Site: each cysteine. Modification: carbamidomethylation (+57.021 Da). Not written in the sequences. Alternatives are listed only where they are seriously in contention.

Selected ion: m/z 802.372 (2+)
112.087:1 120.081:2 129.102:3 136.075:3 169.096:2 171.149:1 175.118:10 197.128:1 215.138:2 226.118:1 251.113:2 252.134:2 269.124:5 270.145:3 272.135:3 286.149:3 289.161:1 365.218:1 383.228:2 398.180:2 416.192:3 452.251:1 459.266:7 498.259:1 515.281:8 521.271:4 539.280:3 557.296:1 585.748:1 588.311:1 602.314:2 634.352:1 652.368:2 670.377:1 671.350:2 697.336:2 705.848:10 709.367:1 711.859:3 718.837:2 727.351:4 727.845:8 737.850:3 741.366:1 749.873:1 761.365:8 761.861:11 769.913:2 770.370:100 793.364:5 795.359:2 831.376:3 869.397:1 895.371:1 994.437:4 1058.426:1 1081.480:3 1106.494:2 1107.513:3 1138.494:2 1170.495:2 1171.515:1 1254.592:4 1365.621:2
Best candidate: ERFLYCM(ox)EGINR - 99%
Modifications: oxidation on M7 | Formula: C68H106N20O21S2 | Theoretical neutral mass: 1602.7283 Da | Backbone bonds with an ion: 10 of 11 | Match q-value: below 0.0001 | Protein's organism: Phaeodactylum tricornutum | Neutral mass: 1602.729 Da | Order taken from the database: G9-I10
Marked peaks: {"precursor-CH4SO(2+)": 770.370, "y11-CH4SO(2+)": 705.848, "y1": 175.118, "y4": 459.266, "b2-NH3": 269.124, "precursor-H2O(2+)": 793.364, "y8-CH4SO": 994.437, "y10-CH4SO": 1254.592, "b3-NH3": 416.192, "y7-CH4SO": 831.376, "b2": 286.149, "y2-NH3": 272.135, "y11(2+)": 737.850, "immonium Y": 136.075, "b8-CH4SO": 1081.480, "b11-CH4SO": 1365.621, "immonium F": 120.081, "b9-CH4SO": 1138.494, "y6-CH4SO": 671.350, "b5": 709.367, "y9": 1171.515, "y8": 1058.426, "y5": 588.311, "b6": 869.397, "y2": 289.161, "y7": 895.371, "immonium R-NH3": 112.087}

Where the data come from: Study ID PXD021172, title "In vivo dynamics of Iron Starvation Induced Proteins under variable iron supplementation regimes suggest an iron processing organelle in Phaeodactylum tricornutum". The sample was sourced from Phaeodactylum tricornutum. Sample details: material: cells. The digest was prepared with trypsin. Instrument = Q Exactive Plus.